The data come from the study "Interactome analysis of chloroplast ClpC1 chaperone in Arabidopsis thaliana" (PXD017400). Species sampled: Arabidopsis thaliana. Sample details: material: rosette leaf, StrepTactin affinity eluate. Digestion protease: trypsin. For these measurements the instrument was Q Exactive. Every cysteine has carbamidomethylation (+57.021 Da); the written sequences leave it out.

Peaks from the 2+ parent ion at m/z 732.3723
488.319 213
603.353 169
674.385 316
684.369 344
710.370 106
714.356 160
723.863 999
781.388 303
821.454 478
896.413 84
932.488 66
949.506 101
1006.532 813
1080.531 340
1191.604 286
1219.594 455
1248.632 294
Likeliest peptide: QSGGQGQFADITVR
ID confidence: 90%
Modifications: none
Formula: C61H98N20O22
Precursor mass error: +9.3 ppm
Intensity explained: 68%
Precursor neutral mass: 1462.730 Da
Order taken from the database: Q1-S2, G4-Q5, I11-R14
Peak identities: y4 = 488.319, y5 = 603.353, y6 = 674.385, y7 = 821.454, y8 = 949.506, y9 = 1006.532, y11 = 1191.604, y12 = 1248.632, y8-NH3 = 932.488, prec-NH3²⁺ = 723.863